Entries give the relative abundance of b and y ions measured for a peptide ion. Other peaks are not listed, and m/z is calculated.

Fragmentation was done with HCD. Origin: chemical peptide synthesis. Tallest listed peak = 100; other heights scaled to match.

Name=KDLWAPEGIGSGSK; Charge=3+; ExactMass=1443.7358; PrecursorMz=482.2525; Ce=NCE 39
# mz Relative Ion
147.1128 32 y1
234.1448 22 y2
244.1292 28 b2
291.1663 31 y3
356.1949 3 b6^2+
357.2133 14 b3
378.1983 25 y4
416.2140 16 y9^2+
435.2198 100 y5
543.2925 10 b4
548.3038 12 y6
605.3253 70 y7
614.3297 54 b5
734.3679 32 y8
831.4207 13 y9
897.4465 6 b8
902.4578 2 y10

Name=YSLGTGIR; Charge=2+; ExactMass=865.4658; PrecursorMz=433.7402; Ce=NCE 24
# mz Relative Ion
175.1190 4 y1
251.1026 50 b2
308.6925 6 y6^2+
345.2245 9 y3
352.2085 1 y7^2+
421.2082 1 b4
446.2722 14 y4
503.2936 93 y5
616.3777 100 y6
703.4097 61 y7

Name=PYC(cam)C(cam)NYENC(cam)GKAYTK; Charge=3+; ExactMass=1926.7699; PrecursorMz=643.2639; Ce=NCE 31
# mz Relative Ion
147.1128 84 y1
248.1605 89 y2
261.1234 93 b2
334.1923 7 y6^2+
411.2238 57 y3
414.2076 28 y7^2+
421.1540 85 b3
471.2291 29 y8^2+
482.2609 90 y4
535.7504 9 y9^2+
581.1847 33 b4
610.3559 16 y5
617.2820 16 y10^2+
667.3774 85 y6
674.3035 20 y11^2+
695.2276 97 b5
754.3188 49 y12^2+
759.2839 17 b12^2+
827.4080 63 y7
834.3342 100 y13^2+
858.2909 39 b6
915.8658 46 y14^2+
941.4509 91 y8
987.3335 20 b7
1070.4935 52 y9
1101.3765 8 b8
1233.5569 25 y10
1261.4071 4 b9
1318.4286 3 b10
1347.5997 18 y11
1507.6304 9 y12